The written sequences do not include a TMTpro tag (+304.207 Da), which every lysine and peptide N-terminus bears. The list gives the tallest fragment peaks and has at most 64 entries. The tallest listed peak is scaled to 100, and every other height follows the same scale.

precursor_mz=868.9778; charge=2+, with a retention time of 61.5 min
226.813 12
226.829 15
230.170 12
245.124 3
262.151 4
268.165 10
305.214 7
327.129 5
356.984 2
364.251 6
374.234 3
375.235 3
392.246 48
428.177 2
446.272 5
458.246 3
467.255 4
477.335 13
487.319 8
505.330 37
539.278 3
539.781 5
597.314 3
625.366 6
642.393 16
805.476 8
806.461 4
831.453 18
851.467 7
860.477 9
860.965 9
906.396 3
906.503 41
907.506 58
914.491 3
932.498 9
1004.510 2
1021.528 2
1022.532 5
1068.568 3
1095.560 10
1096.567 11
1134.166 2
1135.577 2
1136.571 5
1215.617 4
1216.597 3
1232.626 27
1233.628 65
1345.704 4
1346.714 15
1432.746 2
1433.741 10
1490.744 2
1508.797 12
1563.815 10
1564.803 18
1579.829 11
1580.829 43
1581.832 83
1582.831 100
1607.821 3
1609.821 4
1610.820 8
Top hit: SLPNDTYPVAISR
Certainty: firm, 99%
PTMs: only the fixed ones | Chemical formula: C71[13C]7H126N18[15N]2O24 | Precursor error: -1.1 ppm | Bonds covered: 10 of 12 | From protein: Uncharacterized protein (Bd2744, Q6MJM8) | Stretches of unproven order: P8-V9, S12-R13
Assignments: y2-NH3 (245.124) | y2 (262.151) | internal PVA (268.165) | whole tag (305.214) | internal PND (327.129) | a1 (364.251) | y3 (375.235) | b1 (392.246) | internal PNDT (428.177) | y4 (446.272) | a2 (477.335) | b2-H2O (487.319) | b2 (505.330) | y6-NH3 (625.366) | y6 (642.393) | b5 (831.453) | y8 (906.503) | b6-H2O (914.491) | b6 (932.498) | y9-NH3 (1004.510) | y9 (1021.528) | b7 (1095.560) | b7 iso1 (1096.567) | y10 (1135.577) | y11 (1232.626) | y12 (1345.704)

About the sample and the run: This sample is of Bdellovibrio bacteriovorus HD100 origin. Sample conditions: strain: HD100 and K-12 MG1655; material: cell pellet; genotype: wild type; medium: Ca/HEPES buffer. The peptides result from digestion with trypsin. Data were collected on Orbitrap Fusion Lumos.